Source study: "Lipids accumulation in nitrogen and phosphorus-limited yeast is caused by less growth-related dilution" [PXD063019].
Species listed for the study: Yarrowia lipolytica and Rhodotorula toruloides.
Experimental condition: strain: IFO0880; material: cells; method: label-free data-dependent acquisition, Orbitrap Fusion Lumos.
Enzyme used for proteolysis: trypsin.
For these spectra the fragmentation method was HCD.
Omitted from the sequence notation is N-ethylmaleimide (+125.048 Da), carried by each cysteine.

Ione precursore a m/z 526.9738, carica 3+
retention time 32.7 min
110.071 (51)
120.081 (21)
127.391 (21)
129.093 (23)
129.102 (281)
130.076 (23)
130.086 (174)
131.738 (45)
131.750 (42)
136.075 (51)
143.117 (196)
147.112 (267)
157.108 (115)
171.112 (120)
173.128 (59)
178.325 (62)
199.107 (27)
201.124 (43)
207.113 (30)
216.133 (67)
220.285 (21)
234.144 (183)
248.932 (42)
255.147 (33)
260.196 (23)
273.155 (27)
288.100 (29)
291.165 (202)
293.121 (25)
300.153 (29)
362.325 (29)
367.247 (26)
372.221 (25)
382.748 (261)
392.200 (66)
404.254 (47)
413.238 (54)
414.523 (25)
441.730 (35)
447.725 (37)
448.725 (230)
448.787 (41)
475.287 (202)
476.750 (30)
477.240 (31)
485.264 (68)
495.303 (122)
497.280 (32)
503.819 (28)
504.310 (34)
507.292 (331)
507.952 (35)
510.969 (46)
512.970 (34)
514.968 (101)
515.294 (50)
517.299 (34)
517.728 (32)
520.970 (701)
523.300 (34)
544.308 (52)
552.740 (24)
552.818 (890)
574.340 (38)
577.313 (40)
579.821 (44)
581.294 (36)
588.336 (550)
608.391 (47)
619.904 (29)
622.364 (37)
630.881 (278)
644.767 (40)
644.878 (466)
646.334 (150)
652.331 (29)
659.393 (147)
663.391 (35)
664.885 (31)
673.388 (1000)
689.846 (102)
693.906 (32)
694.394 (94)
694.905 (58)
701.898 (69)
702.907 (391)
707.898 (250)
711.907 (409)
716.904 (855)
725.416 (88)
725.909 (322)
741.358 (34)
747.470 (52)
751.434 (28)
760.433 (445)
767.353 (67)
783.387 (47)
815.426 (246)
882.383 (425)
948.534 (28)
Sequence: RPIQIRPAGDALGSK (0.99)
Mods: none | Chemical formula: C68H119N23O20 | Calculated monoisotopic mass: 1577.9002 Da | Precursor error: -0.4 ppm | Measured neutral mass: 1577.900 Da
Marked peaks:
ion	m/z
y1	147.112
y2	234.144
y3	291.165
y4	404.254
y5	475.287
y9	815.426
y14++	711.907
b3	367.247
b4	495.303
b5	608.391
b6++	382.748
b10++	552.818
b11++	588.336
b12++	644.878
b13++	673.388
b14++	716.904
y1-H2O	129.102
y1-NH3	130.086
y2-H2O	216.133
y3-H2O	273.155
y14-H2O++	702.907
b6-NH3	747.470
b10-NH3++	544.308
b11-NH3++	579.821
b14-H2O++	707.898
p-H2O+++	520.970
int(DAL)	300.153
Apparently also in the isolation window: AVDDAASEFK, charge 2, m/z 526.75; its peaks: b2 171.112, y5 581.294, y6 652.331, y7 767.353, y8 882.383